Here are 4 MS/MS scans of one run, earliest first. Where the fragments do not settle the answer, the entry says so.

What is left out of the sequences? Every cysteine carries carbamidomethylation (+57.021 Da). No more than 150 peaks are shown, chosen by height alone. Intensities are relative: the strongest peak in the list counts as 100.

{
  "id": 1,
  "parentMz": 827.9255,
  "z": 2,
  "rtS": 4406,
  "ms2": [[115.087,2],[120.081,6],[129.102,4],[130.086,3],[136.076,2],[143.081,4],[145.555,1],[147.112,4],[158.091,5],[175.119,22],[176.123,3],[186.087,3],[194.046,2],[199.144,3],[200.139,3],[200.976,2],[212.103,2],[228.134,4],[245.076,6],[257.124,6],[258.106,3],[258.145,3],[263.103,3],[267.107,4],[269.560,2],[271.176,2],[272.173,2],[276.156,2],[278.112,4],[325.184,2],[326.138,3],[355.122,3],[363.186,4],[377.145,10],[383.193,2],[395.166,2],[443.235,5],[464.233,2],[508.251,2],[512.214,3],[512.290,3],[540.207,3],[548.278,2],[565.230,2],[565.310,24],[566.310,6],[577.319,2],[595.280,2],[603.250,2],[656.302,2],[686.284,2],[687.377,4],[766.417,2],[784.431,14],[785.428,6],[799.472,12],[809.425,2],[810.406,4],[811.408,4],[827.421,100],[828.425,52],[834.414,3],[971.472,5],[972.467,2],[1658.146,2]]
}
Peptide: AANLNSIHEQLTSEK
Assignment confidence: 99%
Elemental formula: C69H115N21O26 | Measured neutral mass: 1653.836 Da
Peak labels:
- 147.112: y1
- 276.156: y2
- 363.186: y3
- 464.233: y4
- 577.319: y5
- 834.414: y7
- 971.472: y8
- 143.081: b2
- 257.124: b3
- 129.102: y1-H2O
- 130.086: y1-NH3
- 258.145: y2-H2O
- 115.087: a2
- 972.467: y8 iso1

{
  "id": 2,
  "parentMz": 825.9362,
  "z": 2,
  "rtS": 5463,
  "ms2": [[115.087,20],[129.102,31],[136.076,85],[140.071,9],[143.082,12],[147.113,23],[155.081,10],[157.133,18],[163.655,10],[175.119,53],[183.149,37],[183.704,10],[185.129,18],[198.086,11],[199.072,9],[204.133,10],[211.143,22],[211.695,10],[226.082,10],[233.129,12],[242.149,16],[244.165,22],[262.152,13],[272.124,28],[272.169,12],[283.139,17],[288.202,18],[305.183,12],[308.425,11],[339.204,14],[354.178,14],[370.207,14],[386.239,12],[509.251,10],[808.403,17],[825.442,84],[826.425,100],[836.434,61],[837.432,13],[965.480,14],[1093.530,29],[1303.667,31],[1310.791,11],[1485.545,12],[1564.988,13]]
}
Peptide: IAYPLGAEPGQELHR
Assignment confidence: 90%
Elemental formula: C74H115N21O22 | Measured neutral mass: 1649.858 Da
Peak labels:
- 175.119: y1
- 836.434: y7
- 965.480: y8
- 1093.530: y10
- 1303.667: y12
- 185.129: b2
- 157.133: a2
- 242.149: int LGA
- 283.139: int PGQ
- 339.204: int PLGA
- 136.076: imm(Y)
- 837.432: y7 iso1

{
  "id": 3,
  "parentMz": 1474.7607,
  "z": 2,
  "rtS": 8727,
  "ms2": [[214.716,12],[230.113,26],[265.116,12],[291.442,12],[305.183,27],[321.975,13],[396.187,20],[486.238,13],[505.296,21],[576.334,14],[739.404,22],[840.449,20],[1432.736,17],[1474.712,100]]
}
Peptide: TTTGALSTTPTANLVSAGTYTVTYASIGTK
Assignment confidence: 60%
Measured neutral mass: 2947.507 Da
Peak labels:
- 305.183: y3
- 505.296: y5
- 576.334: y6
- 739.404: y7
- 840.449: y8
- 1432.736: y14
- 230.113: int TGA

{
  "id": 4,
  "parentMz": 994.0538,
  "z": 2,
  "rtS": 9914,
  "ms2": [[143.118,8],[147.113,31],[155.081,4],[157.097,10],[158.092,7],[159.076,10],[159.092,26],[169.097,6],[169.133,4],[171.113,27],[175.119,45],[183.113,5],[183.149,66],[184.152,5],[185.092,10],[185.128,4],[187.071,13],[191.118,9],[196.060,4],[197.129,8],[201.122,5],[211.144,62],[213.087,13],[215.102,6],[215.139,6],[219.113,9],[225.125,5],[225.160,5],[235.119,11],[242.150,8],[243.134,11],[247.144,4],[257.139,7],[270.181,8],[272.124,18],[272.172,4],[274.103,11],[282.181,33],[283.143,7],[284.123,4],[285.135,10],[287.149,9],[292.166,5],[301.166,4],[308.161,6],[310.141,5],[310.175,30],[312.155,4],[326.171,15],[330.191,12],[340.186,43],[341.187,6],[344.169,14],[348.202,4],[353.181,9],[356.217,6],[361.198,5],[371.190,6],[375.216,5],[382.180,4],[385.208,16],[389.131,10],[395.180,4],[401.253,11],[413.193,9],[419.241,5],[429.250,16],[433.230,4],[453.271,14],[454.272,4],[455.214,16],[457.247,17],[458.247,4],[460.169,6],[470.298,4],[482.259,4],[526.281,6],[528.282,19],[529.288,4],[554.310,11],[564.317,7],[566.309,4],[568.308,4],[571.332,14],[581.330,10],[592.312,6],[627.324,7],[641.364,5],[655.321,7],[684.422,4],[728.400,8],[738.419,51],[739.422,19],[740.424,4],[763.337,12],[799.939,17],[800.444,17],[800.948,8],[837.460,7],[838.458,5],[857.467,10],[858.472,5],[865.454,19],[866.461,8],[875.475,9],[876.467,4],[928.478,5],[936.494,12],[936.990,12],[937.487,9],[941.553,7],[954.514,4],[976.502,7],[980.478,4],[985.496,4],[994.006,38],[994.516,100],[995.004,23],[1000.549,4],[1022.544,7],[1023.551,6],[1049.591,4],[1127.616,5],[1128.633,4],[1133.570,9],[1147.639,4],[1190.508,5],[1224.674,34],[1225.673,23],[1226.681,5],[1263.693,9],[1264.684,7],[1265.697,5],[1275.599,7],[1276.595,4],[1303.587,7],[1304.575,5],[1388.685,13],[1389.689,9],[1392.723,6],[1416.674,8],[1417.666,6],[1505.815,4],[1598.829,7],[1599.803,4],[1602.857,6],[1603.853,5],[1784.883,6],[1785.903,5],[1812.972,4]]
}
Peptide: LGVDPLELQFHPIAFYK
Assignment confidence: 90%
Elemental formula: C97H143N21O24 | Measured neutral mass: 1986.093 Da
Peak labels:
- 147.113: y1
- 310.175: y2
- 457.247: y3
- 528.282: y4
- 641.364: y5
- 738.419: y6
- 875.475: y7
- 1022.544: y8
- 1263.693: y10
- 1392.723: y11
- 1505.815: y12
- 1602.857: y13
- 171.113: b2
- 270.181: b3
- 385.208: b4
- 482.259: b5
- 837.460: b8
- 292.166: y2-H2O
- 1133.570: y9-NH3
- 928.478: y16-H2O++
- 143.118: a2
- 272.124: int GVD
- 282.181: int PIA
- 312.155: int VDP
- 326.171: int DPL
- 340.186: int PLE
- 348.202: int HPI
- 353.181: int ELQ-H2O
- 356.217: int LEL
- 371.190: int ELQ
- 413.193: int QFH
- 419.241: int HPIA
- 429.250: int PIAF
- 453.271: int PLEL
- 455.214: int DPLE
- 581.330: int PLELQ
- 592.312: int PIAFY
- 728.400: int PLELQF
- 341.187: int PLE iso1
- 454.272: int PLEL iso1
- 458.247: y3 iso1
- 529.288: y4 iso1
- 739.422: y6 iso1
- 740.424: y6 iso2
- 838.458: b8 iso1
- 1023.551: y8 iso1
- 1603.853: y13 iso1

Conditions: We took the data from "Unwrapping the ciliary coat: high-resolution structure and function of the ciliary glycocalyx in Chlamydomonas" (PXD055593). In terms of species, the sample is from Chlamydomonas reinhardtii. Experimental condition: strain: M32; genotype: wild type; material: isolated cilia. enzyme=trypsin. The fragmentation method was HCD, and the measurements were made on Q Exactive HF.